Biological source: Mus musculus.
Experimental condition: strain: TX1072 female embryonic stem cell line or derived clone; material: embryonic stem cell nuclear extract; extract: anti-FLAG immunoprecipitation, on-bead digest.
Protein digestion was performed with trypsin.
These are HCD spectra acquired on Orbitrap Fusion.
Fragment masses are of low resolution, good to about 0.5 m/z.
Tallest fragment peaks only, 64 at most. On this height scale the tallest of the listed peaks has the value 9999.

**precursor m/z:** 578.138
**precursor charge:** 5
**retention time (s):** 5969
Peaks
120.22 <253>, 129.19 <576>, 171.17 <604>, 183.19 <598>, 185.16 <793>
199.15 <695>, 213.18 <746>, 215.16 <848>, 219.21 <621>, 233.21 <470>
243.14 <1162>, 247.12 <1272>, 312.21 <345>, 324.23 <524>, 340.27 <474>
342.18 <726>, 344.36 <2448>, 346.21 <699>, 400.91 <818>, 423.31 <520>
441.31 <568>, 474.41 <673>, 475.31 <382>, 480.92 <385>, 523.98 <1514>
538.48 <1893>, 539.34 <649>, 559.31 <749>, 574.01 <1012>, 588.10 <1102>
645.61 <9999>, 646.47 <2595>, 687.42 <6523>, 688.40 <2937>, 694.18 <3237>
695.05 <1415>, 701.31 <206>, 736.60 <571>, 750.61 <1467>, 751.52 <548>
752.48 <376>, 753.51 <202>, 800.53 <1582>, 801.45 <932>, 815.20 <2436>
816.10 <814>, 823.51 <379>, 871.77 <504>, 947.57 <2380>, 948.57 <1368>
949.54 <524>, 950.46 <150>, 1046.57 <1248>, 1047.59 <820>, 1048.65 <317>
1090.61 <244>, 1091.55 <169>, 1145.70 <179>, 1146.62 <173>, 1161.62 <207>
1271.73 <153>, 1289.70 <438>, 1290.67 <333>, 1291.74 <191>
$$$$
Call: KAQLVVIAHDVDPIELVVFLPALCRK - 99%
Monoisotopic mass: 2885.6565 Da
Explained intensity: 69%
Backbone bonds with an ion: 14 of 25
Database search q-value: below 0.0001
From protein: Large ribosomal subunit protein eL8 (Rpl7a, P12970)
Assigned peaks:
| m/z | ion |
|---|---|
| 120.22 | imm. F |
| 129.19 | y1-H2O |
| 183.19 | b2-NH3 |
| 344.36 | y6²⁺ |
| 400.91 | y7²⁺ |
| 423.31 | b4-H2O |
| 441.31 | b4 |
| 474.41 | y8²⁺ |
| 480.92 | b9²⁺ |
| 523.98 | y9²⁺ |
| 538.48 | b10²⁺ |
| 588.10 | b11²⁺ |
| 645.61 | b12²⁺ |
| 687.42 | y6 |
| 688.40 | y6 13C |
| 694.18 | b13²⁺ |
| 750.61 | b14²⁺ |
| 800.53 | y7 |
| 801.45 | y7 13C |
| 815.20 | b15²⁺ |
| 823.51 | b8 |
| 871.77 | b16²⁺ |
| 947.57 | y8 |
| 948.57 | y8 13C |
| 1046.57 | y9 |
| 1047.59 | y9 13C |
| 1145.70 | y10 |
| 1289.70 | b12 |
| 1290.67 | b12 13C |